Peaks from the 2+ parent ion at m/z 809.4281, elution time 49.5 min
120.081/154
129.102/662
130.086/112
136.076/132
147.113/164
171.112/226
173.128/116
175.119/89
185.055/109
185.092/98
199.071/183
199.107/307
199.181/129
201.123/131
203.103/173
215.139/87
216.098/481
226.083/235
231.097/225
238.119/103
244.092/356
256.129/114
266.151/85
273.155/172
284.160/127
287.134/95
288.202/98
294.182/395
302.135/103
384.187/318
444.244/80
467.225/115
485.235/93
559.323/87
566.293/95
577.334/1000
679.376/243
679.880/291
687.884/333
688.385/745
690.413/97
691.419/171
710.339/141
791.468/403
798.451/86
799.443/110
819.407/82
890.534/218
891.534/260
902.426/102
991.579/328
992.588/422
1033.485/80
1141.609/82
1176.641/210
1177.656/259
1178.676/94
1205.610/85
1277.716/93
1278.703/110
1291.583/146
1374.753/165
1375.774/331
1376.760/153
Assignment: NEPTGQTVTLPSVFK - firm, 99%
PTMs: none; Chemical formula: C72H116N18O24; Share of listed intensity explained: 52%; Cleavages seen: 9 of 14; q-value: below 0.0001; Protein: 60S ribosomal protein L4-B-like (LOC103520095, A0A3Q0JK01); Position in protein: 17-31; Measured neutral mass: 1616.842 Da
What each peak is: 120.081 F immonium; 129.102 y1-H2O; 130.086 y1-NH3; 147.113 y1; 216.098 a2; 226.083 b2-H2O; 238.119 int. PTG-H2O; 244.092 b2; 256.129 int. PTG; 266.151 int. PSV-H2O; 284.160 int. PSV; 287.134 int. TGQ; 294.182 y2; 384.187 int. PTGQ; 485.235 int. PTGQT; 559.323 y5-H2O; 577.334 y5; 679.376 y13-NH3 2+; 679.880 y13-NH3 2+ isotope; 687.884 y13 2+; 690.413 y6; 791.468 y7; 890.534 y8; 991.579 y9; 1277.716 y12; 1374.753 y13

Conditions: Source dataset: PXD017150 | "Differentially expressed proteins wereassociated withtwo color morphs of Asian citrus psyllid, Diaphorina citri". The sample analysed here came from Diaphorina citri. The proteins had been digested by trypsin. Run on Q Exactive.